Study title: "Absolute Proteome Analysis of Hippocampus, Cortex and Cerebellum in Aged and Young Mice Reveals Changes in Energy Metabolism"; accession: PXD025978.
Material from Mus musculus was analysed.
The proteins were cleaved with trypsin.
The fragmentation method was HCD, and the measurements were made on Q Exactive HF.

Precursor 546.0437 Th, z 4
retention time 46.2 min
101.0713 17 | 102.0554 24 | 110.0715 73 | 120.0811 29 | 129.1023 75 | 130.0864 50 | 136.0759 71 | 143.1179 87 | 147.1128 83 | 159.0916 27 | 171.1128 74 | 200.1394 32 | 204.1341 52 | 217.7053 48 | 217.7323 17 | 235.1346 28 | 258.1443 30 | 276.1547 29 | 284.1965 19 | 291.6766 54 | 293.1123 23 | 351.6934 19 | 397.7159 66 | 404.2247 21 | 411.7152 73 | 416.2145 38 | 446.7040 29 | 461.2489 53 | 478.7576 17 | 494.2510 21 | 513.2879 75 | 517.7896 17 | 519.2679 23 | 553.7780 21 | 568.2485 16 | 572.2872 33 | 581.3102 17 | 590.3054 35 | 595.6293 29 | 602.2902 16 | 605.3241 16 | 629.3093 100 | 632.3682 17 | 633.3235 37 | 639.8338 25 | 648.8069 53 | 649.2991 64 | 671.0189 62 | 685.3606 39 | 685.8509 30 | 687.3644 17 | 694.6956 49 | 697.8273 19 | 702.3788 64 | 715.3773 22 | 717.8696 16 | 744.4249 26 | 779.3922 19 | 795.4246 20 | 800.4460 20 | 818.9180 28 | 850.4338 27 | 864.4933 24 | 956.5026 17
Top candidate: VALLGRQQQAEHATTMAVEK 90%
Modifications: none
Monoisotopic mass: 2180.1372 Da
Share of listed intensity explained: 34%
Backbone bonds with an ion: 9 of 19
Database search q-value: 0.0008
From protein: Rootletin (Crocc, Q8CJ40)
Protein positions: 768-787
Protein's organism: Mus musculus
Measured neutral mass: 2180.146 Da
Identified fragments: 143.1179 a2, 147.1128 y1, 129.1023 y1-H2O, 171.1128 b2, 110.0715 H immonium, 671.0189 y18^3, 130.0864 y1-NH3, 694.6956 y19^3, 633.3235 y17^3, 258.1443 y2-H2O, 595.6293 y16^3, 276.1547 y2, 850.4338 y8, 102.0554 E immonium, 494.2510 y9^2, 779.3922 y7, 284.1965 b3, 101.0713 Q immonium